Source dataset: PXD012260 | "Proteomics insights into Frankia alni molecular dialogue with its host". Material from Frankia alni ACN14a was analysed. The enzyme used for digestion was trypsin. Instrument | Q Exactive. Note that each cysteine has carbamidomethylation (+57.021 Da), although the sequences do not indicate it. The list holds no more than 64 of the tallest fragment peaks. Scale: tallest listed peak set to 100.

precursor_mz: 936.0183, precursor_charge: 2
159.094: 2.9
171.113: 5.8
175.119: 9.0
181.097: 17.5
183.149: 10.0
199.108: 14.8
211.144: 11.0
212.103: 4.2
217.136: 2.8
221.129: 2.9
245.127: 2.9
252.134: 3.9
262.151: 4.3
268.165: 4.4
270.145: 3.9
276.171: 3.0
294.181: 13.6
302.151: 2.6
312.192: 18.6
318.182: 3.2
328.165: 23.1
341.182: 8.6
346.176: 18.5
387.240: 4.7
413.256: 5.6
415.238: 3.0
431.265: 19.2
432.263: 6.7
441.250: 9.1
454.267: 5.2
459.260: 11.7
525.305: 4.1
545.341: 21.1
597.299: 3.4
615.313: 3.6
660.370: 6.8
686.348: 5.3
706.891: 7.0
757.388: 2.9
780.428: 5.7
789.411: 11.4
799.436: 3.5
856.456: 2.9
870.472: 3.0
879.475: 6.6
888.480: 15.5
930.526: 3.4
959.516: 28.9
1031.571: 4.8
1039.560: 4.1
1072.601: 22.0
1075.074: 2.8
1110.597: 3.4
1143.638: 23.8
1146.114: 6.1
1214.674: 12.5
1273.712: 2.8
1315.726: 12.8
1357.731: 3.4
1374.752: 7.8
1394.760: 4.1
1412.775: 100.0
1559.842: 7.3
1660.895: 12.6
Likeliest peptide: IPTFPTAALAVEDLAVSR (very high, 99%)
PTMs: none | Precursor error: +1.1 ppm | Intensity explained: 84% | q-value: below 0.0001 | Organism: Frankia alni | Residues whose order the peaks leave open: L14-V16
Peaks accounted for: int AV = 171.113; y1 = 175.119; int PT-H2O = 181.097; a2 = 183.149; int PT = 199.108; b2 = 211.144; y2-NH3 = 245.127; int PTA-H2O = 252.134; y2 = 262.151; int PTA = 270.145; b3-H2O = 294.181; b3 = 312.192; int PTF-H2O = 328.165; int PTAA = 341.182; int PTF = 346.176; a4 = 431.265; b4-H2O = 441.250; int PTAAL = 454.267; b4 = 459.260; int PTAALA = 525.305; y5 = 545.341; int PTFPTA = 615.313; y6 = 660.370; y14^2 = 706.891; y15^2 = 780.428; y7 = 789.411; b8 = 799.436; y8-H2O = 870.472; y17^2 = 879.475; y8 = 888.480; y9 = 959.516; y10 = 1072.601; y11 = 1143.638; y12 = 1214.674; y13 = 1315.726; y14-H2O = 1394.760; y14 = 1412.775; y15 = 1559.842; y16 = 1660.895